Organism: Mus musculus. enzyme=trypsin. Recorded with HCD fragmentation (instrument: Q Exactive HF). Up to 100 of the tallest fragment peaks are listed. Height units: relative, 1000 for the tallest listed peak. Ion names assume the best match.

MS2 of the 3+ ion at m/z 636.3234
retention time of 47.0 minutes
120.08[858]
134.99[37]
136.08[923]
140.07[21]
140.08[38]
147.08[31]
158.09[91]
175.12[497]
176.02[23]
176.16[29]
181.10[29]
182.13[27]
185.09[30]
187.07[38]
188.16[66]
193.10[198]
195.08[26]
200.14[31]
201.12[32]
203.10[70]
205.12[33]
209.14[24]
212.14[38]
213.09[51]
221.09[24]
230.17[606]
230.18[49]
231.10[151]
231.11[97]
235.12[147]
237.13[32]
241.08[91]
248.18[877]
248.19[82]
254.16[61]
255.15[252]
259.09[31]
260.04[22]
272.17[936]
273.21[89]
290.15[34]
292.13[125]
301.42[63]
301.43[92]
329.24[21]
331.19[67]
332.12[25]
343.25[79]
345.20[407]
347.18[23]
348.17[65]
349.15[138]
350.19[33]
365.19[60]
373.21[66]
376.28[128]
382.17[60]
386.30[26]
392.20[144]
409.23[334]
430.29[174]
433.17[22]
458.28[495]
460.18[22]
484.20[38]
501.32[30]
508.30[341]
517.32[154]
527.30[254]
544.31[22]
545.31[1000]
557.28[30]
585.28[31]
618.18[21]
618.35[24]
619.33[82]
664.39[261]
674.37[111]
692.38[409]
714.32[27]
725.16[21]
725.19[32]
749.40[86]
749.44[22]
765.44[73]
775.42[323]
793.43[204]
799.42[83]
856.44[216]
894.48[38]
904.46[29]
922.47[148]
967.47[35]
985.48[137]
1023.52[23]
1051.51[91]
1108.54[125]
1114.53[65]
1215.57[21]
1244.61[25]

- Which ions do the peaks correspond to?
  * 120.08 = imm F
* 136.08 = imm Y
* 158.09 = y1-NH3
* 175.12 = y1
* 187.07 = EG internal
* 193.10 = GY-CO internal
* 201.12 = LS internal
* 203.10 = TE-CO internal
* 205.12 = y3++
* 209.14 = VH-CO internal
* 213.09 = TE-H2O internal
* 221.09 = GY internal
* 230.17 = whole tag
* 231.10 = TE internal
* 235.12 = HP internal
* 237.13 = VH internal
* 241.08 = EE-H2O internal
* 254.16 = y2-H2O
* 255.15 = y2-NH3
* 259.09 = EE internal
* 272.17 = y2
* 292.13 = YQ internal
* 345.20 = b1
* 349.15 = GYQ internal
* 365.19 = QVH internal
* 392.20 = y3-NH3
* 409.23 = y3
* 430.29 = a2
* 458.28 = b2
* 508.30 = y4
* 517.32 = a3
* 527.30 = b3-H2O
* 545.31 = b3
* 619.33 = y5-NH3
* 664.39 = a4
* 674.37 = b4-H2O
* 692.38 = b4
* 765.44 = a5
* 775.42 = b5-H2O
* 793.43 = b5
* 799.42 = y6
* 856.44 = y7
* 894.48 = a6
* 904.46 = b6-H2O
* 922.47 = b6
* 967.47 = y8-H2O
* 985.48 = y8
* 1023.52 = a7
* 1051.51 = b7
* 1108.54 = b8
* 1114.53 = y9
* 1215.57 = y10

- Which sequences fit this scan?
  (tmt)-DLSFTEEGYQVHPR
Estimated probability: 99%
Also possible: none

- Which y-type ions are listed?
  y1, y2, y3, y4, y6, y7, y8, y9 and y10.

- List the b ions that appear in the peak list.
  b1, b2, b3, b4, b5, b6, b7 and b8.

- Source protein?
  Glutamate receptor ionotropic, NMDA 2A (Grin2a, P35436), residues 347 to 360.